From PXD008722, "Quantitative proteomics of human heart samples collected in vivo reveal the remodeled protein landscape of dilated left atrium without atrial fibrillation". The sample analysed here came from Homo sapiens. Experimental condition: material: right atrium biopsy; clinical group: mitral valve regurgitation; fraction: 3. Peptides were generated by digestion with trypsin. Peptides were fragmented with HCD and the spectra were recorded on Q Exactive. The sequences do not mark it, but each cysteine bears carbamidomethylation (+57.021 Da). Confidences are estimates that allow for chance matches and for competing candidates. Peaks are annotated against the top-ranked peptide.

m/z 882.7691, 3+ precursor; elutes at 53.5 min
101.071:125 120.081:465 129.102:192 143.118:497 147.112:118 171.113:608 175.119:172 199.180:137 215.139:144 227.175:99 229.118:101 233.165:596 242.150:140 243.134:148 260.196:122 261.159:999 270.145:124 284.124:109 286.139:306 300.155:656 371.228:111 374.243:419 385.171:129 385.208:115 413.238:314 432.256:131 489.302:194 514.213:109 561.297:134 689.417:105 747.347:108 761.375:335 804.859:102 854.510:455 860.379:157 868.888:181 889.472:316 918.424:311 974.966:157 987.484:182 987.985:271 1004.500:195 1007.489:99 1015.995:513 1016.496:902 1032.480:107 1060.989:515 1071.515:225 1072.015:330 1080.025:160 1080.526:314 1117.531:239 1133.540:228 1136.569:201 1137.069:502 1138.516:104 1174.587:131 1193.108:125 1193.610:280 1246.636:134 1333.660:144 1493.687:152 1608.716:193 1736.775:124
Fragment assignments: b3 (300.155), b2 (171.113), y18 2+ (1060.989), a2 (143.118), y7 (889.472), b4 (413.238), y15 2+ (918.424), int LGD (286.139), y19 2+ (1117.531), y9 (1133.540), y8 (1004.500), y13 (1608.716), y14 2+ (868.888), y1 (175.119), y14-NH3 2+ (860.379), y16 2+ (974.966), y12 (1493.687), y11 (1333.660), y4 (561.297), y10 (1246.636), y3 (432.256), immonium Q (101.071), y14 (1736.775), int GDIV (385.208), int IEK (371.228), y12 2+ (747.347), y17 2+ (1032.480), y13 2+ (804.859)
Call: AVELLGDIVQN[Deamidated]CSLEDSQIEKER
Chance of being right: 0.99
Modifications: deamidation on N11
Molecular formula: C110H184N30O43S
Calculated monoisotopic mass: 2645.2854 Da
Precursor mass error: +0.0 ppm
Bond coverage: 18 of 22
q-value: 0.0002
From protein: Cytochrome b-c1 complex subunit 1, mitochondrial (UQCRC1, P31930)
Position in protein: 143-165
Precursor neutral mass: 2645.285 Da
Stretches of unproven order: A1-V2, S17-I19, K21-E22